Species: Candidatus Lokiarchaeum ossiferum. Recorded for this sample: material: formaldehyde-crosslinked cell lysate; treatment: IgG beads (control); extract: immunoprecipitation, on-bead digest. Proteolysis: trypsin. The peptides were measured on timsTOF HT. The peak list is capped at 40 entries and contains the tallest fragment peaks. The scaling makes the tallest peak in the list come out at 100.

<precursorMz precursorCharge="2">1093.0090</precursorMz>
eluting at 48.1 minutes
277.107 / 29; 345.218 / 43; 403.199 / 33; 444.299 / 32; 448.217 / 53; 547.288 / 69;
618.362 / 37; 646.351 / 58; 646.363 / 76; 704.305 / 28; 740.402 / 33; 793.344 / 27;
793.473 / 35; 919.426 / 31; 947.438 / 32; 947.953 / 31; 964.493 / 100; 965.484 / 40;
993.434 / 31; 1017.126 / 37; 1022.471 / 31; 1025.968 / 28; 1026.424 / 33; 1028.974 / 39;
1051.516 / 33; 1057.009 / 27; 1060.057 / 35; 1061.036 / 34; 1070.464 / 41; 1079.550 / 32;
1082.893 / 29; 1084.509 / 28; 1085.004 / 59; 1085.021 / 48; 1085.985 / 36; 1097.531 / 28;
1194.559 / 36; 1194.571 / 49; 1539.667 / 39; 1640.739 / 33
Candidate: GAYGVVVC[Carbamidomethyl]DADNPEYMVVAR 0.90
Formula: C94H145N25O31S2 | Precursor mass error: +2.5 ppm | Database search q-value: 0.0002 | Source protein: glutamine--fructose-6-phosphate transaminase (isomerizing) (NEF87_001824, A0ABY6HSU1) | Protein's organism: Candidatus Lokiarchaeum | Neutral mass: 2184.003 Da
Ion assignments:
y3: 345.218
y4: 444.299
b5: 448.217
b6: 547.288
a7: 618.362
b7: 646.351
y17(2+): 947.438
y8: 964.493
y18(2+): 1028.974
prec-NH3(2+): 1084.509
prec-NH3(2+) 13C: 1085.004
y13: 1539.667